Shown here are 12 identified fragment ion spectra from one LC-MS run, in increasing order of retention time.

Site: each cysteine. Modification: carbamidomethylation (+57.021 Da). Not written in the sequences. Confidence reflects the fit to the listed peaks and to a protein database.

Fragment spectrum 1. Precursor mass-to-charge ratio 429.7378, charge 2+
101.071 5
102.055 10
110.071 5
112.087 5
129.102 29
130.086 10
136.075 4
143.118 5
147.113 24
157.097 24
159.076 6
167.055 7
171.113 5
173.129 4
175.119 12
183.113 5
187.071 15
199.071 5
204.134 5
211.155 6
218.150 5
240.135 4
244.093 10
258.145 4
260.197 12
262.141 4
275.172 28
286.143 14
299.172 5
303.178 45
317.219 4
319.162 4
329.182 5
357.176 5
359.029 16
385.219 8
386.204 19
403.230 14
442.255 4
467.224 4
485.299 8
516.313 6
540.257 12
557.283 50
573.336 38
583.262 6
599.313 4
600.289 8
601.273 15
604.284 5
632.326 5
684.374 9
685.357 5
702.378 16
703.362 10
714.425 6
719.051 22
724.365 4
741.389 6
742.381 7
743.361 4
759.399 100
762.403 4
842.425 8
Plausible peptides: {"VGEGLQGAK": 0.99}
Labelled peaks:
ion	m/z
y1	147.113
y2	218.150
y3	275.172
y4	403.230
y5	516.313
y6	573.336
y7	702.378
y8	759.399
b2	157.097
b3	286.143
y1-NH3	130.086
y4-H2O	385.219
y4-NH3	386.204
y7-NH3	685.357
y8-H2O	741.389
a2	129.102
a3	258.145
internal GL-CO	143.118
internal GE-CO	159.076
internal GL	171.113
internal GE	187.071
internal GEG	244.093
internal GLQ	299.172
internal GEGL	357.176
Q immonium	101.071
E immonium	102.055

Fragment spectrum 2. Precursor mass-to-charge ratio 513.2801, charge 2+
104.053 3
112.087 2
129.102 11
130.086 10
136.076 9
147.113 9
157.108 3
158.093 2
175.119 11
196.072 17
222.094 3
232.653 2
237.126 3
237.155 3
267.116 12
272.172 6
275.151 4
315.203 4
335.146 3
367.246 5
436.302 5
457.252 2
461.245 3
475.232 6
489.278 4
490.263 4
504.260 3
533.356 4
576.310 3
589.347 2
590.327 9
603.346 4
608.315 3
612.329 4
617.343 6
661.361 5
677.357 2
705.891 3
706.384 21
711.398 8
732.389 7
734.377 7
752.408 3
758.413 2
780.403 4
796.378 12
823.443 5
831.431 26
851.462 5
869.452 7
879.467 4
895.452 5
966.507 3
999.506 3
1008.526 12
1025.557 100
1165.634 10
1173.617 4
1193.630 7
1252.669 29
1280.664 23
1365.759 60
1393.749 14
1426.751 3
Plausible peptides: {"RYPSIYAR": 0.90}
Labelled peaks:
ion	m/z
y1	175.119
y6	706.384
y7	869.452
b4	504.260
b5	617.343
b6	780.403
y1-H2O	157.108
y1-NH3	158.093
a5	589.347
a6	752.408
p	1025.557
R-NH3 immonium	112.087
Y immonium	136.076

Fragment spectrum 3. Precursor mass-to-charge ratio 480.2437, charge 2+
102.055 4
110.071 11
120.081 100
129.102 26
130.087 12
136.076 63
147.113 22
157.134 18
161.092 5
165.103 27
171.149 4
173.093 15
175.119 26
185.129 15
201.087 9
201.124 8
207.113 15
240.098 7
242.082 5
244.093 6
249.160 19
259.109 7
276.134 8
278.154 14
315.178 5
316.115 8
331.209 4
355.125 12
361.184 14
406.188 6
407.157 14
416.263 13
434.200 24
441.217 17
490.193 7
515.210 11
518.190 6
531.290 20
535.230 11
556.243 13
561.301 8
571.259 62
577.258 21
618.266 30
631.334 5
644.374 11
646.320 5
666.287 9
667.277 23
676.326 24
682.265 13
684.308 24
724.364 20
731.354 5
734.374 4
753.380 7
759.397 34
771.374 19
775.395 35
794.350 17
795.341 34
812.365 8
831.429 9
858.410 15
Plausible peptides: {"AEDIDAVAR": 0.90}
Labelled peaks:
ion	m/z
y1	175.119
y4	416.263
y5	531.290
y6	644.374
y7	759.397
b2	201.087
b3	316.115
a2	173.093
E immonium	102.055

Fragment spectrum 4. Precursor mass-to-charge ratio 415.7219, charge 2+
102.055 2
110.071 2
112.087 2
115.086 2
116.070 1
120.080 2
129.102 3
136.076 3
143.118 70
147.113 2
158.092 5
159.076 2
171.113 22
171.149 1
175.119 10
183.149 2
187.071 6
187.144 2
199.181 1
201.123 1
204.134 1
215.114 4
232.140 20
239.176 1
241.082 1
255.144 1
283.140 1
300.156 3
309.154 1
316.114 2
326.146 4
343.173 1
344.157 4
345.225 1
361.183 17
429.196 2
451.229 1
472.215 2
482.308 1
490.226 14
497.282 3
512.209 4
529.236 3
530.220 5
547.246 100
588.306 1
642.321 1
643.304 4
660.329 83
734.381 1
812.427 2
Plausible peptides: {"GILGEEGR": 0.99}
Labelled peaks:
ion	m/z
y1	175.119
y2	232.140
y3	361.183
y4	490.226
y5	547.246
y6	660.329
b2	171.113
y1-NH3	158.092
y2-NH3	215.114
y3-H2O	343.173
y3-NH3	344.157
y4-H2O	472.215
y5-H2O	529.236
y5-NH3	530.220
y6-H2O	642.321
y6-NH3	643.304
a2	143.118
internal GE-CO	159.076
internal GE	187.071
internal LGE	300.156
internal GEE	316.114
internal LGEE	429.196
E immonium	102.055
R-NH3 immonium	112.087

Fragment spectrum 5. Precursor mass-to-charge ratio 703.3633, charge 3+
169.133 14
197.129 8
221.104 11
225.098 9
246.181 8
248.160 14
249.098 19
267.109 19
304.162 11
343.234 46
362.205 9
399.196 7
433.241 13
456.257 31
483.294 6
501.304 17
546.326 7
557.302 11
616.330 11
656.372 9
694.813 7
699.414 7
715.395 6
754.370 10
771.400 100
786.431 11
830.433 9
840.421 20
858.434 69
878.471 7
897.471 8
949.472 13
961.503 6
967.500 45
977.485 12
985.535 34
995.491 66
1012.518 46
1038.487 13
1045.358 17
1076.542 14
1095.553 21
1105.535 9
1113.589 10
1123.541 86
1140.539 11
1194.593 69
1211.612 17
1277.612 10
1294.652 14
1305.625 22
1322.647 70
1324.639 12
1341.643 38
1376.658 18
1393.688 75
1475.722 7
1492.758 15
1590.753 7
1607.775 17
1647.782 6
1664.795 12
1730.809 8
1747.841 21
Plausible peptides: {"RIADTVDSHQAQAVDGTPVK": 0.99}
Labelled peaks:
ion	m/z
y2	246.181
y3	343.234
y5	501.304
y6	616.330
y7	715.395
y8	786.431
y10	985.535
y11	1113.589
b4	456.257
b5	557.302
b6	656.372
b7	771.400
b8	858.434
b9	995.491
b10	1123.541
b11	1194.593
b12	1322.647
b13	1393.688
b14	1492.758
b15	1607.775
b16	1664.795
y5-H2O	483.294
y9-NH3	897.471
b7-NH3	754.370
b8-H2O	840.421
b9-H2O	977.485
b10-H2O	1105.535
b12-NH3	1305.625
b13-NH3	1376.658
b14-NH3	1475.722
b15-NH3	1590.753
b16-NH3	1647.782
b17-H2O	1747.841
a8	830.433
a9	967.500
a10	1095.553
a12	1294.652
internal PV-CO	169.133
internal PV	197.129
internal SH	225.098
internal QAQA	399.196
Probable co-eluting peptide: EHNM[Oxidation]NAFLANTK (2+), giving y2 248.160, b2 267.109, y3 362.205, y4 433.241, y5 546.326, y8 878.471

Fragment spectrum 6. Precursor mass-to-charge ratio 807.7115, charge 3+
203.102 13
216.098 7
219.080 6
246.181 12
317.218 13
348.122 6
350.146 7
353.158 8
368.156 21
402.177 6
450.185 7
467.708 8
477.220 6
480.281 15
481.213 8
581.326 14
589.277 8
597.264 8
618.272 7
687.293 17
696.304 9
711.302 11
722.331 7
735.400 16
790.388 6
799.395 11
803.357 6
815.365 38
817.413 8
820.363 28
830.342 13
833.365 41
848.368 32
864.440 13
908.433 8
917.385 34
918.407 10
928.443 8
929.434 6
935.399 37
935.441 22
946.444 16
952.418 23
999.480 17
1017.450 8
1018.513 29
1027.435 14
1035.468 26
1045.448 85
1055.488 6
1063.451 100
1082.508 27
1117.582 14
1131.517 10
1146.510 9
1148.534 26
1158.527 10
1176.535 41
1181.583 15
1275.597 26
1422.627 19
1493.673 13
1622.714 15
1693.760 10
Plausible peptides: {"TEHTQNHSQIVM[Oxidation]AEAM[Oxidation]TYAVK": 0.99}
Labelled peaks:
ion	m/z
y2	246.181
y3	317.218
y4	480.281
y5	581.326
y7	799.395
y8	928.443
y9	999.480
y10	1146.510
b3	368.156
b5	597.264
b6	711.302
b7	848.368
b8	935.399
b9	1063.451
b10	1176.535
b11	1275.597
b12	1422.627
b13	1493.673
b14	1622.714
b15	1693.760
y7-CH4SO	735.400
y8-CH4SO	864.440
y11-CH4SO	1181.583
b3-H2O	350.146
b7-H2O	830.342
b8-H2O	917.385
b9-H2O	1045.448
b10-H2O	1158.527
b14-NH3^2	803.357
a2	203.102
a7	820.363
a10	1148.534
internal SQ	216.098
internal M[Oxidation]A	219.080
internal M[Oxidation]AE	348.122
internal HSQ	353.158
internal HTQN	481.213

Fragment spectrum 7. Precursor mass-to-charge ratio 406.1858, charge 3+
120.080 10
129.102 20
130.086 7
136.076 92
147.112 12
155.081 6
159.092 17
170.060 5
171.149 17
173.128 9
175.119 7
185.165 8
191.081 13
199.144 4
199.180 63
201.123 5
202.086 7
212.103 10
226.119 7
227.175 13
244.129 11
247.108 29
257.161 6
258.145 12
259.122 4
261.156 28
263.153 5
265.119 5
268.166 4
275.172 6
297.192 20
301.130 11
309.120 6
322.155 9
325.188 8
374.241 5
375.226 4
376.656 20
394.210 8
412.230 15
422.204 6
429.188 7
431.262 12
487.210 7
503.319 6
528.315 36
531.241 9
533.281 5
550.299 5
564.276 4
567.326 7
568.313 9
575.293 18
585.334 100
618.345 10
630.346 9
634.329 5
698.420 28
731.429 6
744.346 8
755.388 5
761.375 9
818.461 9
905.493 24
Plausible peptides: {"EYYWYHQK": 0.99}
Labelled peaks:
ion	m/z
y1	147.112
y2	275.172
y3	412.230
y4	575.293
y5	761.375
y1-H2O	129.102
y1-NH3	130.086
y2-H2O	257.161
y2-NH3	258.145
y5-NH3	744.346
a2	265.119
internal YHQ	429.188
internal WYH	487.210
Y immonium	136.076
W immonium	159.092
Probable co-eluting peptide: VVLSSIDKVEK (3+), giving b2 199.144, y3 375.226, y4 503.319, y5 618.345, y6 731.429, y7 818.461, y8 905.493

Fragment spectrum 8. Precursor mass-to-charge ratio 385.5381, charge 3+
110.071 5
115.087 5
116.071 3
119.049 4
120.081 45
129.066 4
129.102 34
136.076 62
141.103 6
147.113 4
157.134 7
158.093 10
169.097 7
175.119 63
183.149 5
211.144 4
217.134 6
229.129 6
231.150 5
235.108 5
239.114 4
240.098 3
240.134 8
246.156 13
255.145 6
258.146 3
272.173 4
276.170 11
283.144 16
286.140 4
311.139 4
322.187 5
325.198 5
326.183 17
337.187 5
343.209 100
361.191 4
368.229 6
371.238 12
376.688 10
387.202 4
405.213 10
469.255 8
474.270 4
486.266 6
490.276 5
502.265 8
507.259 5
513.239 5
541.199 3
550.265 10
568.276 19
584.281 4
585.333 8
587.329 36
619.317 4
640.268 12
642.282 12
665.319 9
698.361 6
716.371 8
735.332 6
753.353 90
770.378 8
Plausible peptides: {"YFKEPFPAR": 0.99}
Labelled peaks:
ion	m/z
y1	175.119
y2	246.156
y3	343.209
y4	490.276
y5	587.329
y6	716.371
b2	311.139
b4	568.276
y1-NH3	158.093
y2-NH3	229.129
y3-H2O	325.198
y3-NH3	326.183
y6-H2O	698.361
b4-H2O	550.265
a2	283.144
internal PA-CO	141.103
internal PA	169.097
internal KE-H2O	240.134
internal KE	258.146
internal FK	276.170
internal FKE-H2O	387.202
internal FKE	405.213
internal FKEP	502.265
F immonium	120.081
Y immonium	136.076

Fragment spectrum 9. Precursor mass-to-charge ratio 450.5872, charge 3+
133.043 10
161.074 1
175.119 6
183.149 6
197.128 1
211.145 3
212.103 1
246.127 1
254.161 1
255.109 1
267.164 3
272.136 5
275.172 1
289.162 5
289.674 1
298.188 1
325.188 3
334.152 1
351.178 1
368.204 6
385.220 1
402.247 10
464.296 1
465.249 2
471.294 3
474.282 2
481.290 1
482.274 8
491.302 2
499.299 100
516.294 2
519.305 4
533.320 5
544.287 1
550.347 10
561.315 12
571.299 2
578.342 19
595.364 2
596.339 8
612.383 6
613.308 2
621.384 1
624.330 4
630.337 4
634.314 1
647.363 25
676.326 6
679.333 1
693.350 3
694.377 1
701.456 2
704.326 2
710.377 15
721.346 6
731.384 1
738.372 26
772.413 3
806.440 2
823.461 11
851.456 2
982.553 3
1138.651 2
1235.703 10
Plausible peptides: {"NPRPICIPINR": 0.99}
Labelled peaks:
ion	m/z
y1	175.119
y2	289.162
y3	402.247
y4	499.299
y5	612.383
y6	772.413
y8	982.553
y9	1138.651
y10	1235.703
b2	212.103
b3	368.204
b5	578.342
b5^2	289.674
b6	738.372
b7	851.456
y2-NH3	272.136
y3-NH3	385.220
y4-H2O	481.290
y4-NH3	482.274
b3-NH3	351.178
b5-NH3	561.315
b6-NH3	721.346
a5	550.347
a6	710.377
a7	823.461
internal PI-CO	183.149
internal PI	211.145
internal PR	254.161
internal PIN	325.188
internal PRPI	464.296
internal PRPIC	624.330
C(cam) immonium	133.043

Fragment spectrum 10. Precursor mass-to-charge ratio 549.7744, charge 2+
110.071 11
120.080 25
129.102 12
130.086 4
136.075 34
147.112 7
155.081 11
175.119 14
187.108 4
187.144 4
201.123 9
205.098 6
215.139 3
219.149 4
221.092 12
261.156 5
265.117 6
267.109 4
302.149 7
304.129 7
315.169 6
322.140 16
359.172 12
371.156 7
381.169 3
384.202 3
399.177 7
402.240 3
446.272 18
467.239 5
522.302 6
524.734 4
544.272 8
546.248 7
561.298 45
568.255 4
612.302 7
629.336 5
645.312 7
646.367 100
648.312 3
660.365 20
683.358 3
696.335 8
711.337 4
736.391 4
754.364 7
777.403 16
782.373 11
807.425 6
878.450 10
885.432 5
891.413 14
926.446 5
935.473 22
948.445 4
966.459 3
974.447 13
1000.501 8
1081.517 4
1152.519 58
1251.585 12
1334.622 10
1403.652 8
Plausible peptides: {"YGTMPFNLR": 0.99}
Labelled peaks:
ion	m/z
y1	175.119
y3	402.240
y5	646.367
y6	777.403
y7	878.450
y8	935.473
b2	221.092
b3	322.140
y5-NH3	629.336
y5-NH3^2	315.169
b3-H2O	304.129
internal PFN	359.172
F immonium	120.080
Y immonium	136.075

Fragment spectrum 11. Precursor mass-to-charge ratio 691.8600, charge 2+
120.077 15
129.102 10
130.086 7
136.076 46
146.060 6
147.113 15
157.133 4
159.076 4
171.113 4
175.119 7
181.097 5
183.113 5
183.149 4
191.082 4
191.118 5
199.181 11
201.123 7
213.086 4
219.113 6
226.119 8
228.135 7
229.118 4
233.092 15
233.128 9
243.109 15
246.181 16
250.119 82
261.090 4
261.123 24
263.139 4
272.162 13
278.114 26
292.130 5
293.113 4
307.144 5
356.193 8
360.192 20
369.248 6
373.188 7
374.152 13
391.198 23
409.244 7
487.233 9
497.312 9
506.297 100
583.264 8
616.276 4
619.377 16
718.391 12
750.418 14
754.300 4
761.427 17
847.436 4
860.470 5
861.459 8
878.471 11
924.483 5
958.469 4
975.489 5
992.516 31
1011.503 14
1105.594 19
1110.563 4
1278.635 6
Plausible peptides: {"NYLNQMLPYVK": 0.99}
Labelled peaks:
ion	m/z
y1	147.113
y2	246.181
y3	409.244
y4	506.297
y5	619.377
y6	750.418
y7	878.471
y8	992.516
b2	278.114
b3	391.198
y1-H2O	129.102
y1-NH3	130.086
y7-NH3	861.459
y8-NH3	975.489
b2-NH3	261.090
b3-H2O	373.188
b4-H2O	487.233
b5-NH3	616.276
a2	250.119
internal LN	228.135
internal PY-CO	233.128
internal NQ	243.109
internal PY	261.123
internal YV	263.139
internal LNQ	356.193
internal PYV	360.192
Y immonium	136.076

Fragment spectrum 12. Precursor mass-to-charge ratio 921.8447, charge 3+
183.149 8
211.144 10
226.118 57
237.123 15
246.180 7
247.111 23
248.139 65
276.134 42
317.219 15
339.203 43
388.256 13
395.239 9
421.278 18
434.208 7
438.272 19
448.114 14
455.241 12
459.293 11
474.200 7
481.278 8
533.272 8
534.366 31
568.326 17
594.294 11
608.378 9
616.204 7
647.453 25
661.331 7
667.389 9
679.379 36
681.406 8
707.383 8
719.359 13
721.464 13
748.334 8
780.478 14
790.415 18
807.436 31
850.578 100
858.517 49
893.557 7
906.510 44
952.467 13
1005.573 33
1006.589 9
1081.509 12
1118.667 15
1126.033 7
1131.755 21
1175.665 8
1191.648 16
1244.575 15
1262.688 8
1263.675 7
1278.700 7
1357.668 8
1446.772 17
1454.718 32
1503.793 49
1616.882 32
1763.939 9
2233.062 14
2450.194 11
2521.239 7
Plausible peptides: {"AAPQLVLGIHFIGPSAGEVVQGYAAAVK": 0.99}
Labelled peaks:
ion	m/z
y2	246.180
y3	317.219
y4	388.256
y5	459.293
y7	679.379
y8	807.436
y9	906.510
y10	1005.573
y12	1191.648
y13	1262.688
y15	1446.772
y16	1503.793
y17	1616.882
y18	1763.939
b5	481.278
y8-NH3	790.415
internal PQL	339.203
internal PQLV	438.272
internal GIHF	455.241
internal PQLVLG	608.378

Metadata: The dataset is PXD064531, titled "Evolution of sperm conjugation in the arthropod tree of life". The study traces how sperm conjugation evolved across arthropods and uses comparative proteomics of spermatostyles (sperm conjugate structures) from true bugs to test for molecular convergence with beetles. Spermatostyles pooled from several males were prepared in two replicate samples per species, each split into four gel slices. Spermatostyles microdissected from seminal vesicles, sperm removed, solubilised in Laemmli buffer, separated by SDS-PAGE into 4 slices, in-gel trypsin digestion; nanoLC C18 90 min gradient on Orbitrap Fusion Lumos, data-dependent top-20 CID MS/MS. Experimental condition: organism: Cuerna striata; material: spermatostyles (pooled from several males); extract: SDS-PAGE gel slice, in-gel tryptic digest; fraction: gel slice 3. Proteins were digested with trypsin. Instrument: Orbitrap Fusion Lumos.